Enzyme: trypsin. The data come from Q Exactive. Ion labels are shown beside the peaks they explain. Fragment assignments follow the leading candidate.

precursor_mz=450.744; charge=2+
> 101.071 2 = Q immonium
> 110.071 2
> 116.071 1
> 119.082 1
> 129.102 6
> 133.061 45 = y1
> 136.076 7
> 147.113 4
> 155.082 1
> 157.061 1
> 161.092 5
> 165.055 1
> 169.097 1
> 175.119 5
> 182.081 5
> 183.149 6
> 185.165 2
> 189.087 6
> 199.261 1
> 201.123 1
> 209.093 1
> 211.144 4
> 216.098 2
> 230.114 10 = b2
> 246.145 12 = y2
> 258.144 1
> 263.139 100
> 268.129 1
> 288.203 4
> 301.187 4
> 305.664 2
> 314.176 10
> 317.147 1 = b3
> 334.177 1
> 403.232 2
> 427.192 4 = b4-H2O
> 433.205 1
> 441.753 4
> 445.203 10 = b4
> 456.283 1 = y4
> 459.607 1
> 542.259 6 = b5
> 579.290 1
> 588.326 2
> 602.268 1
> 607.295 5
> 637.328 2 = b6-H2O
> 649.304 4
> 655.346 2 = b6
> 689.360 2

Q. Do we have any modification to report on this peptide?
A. No modifications to list.

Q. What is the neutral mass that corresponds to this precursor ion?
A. Using (m/z − 1.00728) × 2, the mass is 899.473 Da.

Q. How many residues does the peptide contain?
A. It contains 8 residues.

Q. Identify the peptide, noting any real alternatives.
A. TQSQPILN 98%

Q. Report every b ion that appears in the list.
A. b2, b3, b4, b5 and b6.

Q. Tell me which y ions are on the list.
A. y1, y2 and y4.

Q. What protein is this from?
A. Potassium voltage-gated channel subfamily B member 1 (Kcnb1, Q03717), residues 539 to 546.